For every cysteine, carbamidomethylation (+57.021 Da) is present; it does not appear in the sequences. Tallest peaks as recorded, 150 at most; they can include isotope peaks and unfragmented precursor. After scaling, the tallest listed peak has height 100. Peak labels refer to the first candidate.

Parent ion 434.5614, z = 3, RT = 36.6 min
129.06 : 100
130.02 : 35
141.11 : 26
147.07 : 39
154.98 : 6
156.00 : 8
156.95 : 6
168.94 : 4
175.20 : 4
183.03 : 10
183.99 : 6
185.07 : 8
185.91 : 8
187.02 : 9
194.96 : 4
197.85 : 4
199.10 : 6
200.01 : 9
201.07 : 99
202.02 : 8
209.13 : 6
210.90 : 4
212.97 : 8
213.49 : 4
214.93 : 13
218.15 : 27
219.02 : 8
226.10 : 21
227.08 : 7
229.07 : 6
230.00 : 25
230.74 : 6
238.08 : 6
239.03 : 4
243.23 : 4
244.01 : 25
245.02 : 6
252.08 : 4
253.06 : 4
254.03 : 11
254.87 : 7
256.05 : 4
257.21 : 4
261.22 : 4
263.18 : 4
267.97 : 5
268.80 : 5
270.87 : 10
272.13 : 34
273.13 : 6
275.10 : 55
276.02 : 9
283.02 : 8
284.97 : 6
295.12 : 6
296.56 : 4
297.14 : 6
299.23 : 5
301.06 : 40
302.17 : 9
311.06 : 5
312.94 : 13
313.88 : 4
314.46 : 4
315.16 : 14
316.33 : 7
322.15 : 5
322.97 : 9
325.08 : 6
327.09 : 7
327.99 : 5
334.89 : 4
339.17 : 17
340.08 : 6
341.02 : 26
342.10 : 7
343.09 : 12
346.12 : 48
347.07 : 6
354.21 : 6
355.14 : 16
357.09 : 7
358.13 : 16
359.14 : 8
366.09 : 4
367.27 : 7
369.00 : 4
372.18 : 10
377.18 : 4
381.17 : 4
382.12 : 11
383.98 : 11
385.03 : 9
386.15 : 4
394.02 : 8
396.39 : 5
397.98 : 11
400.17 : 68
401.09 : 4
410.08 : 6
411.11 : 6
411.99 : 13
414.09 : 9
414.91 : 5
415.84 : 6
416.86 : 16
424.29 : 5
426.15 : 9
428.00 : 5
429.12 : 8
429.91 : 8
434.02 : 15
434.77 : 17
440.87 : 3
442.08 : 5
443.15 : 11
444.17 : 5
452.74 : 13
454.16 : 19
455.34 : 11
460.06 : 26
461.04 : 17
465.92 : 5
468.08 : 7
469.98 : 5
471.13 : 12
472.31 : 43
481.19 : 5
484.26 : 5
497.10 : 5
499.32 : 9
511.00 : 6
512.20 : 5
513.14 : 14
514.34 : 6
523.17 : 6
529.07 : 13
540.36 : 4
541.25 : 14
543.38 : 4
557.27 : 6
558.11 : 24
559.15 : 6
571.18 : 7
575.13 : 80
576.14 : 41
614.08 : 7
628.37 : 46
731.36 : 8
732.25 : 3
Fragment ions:
y1	147.07
y2	218.15
y3	275.10
y4	346.12
y5	460.06
y6	575.13
y8	731.36
b2	229.07
b4	472.31
b6	628.37
y1-H2O	129.06
b3-H2O	339.17
b4-H2O	454.16
a2	201.07
y6 iso1	576.14
y8 iso1	732.25
Call: DIKDVGVDNAGAK
Confidence in the match: 99%
PTMs: none; Chemical formula: C54H92N16O21; Theoretical neutral mass: 1300.6623 Da; Precursor mass error: +0.1 ppm; Matched intensity: 35%; Cleavages seen: 10 of 12; Precursor neutral mass: 1300.662 Da; Order not shown by the fragments: D1-I2, K3-D4

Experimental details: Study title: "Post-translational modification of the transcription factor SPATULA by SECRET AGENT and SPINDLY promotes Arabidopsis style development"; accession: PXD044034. The sample analysed here came from Arabidopsis thaliana. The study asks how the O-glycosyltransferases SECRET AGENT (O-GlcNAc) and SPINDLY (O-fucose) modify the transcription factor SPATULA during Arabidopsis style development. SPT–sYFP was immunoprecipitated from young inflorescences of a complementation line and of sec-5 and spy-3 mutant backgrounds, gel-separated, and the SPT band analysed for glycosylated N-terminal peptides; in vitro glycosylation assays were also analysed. The sample: material: inflorescence. Protease: trypsin. The fragmentation method was HCD, and the measurements were made on Orbitrap Fusion. The fragment scans are low resolution (about ±0.5 m/z).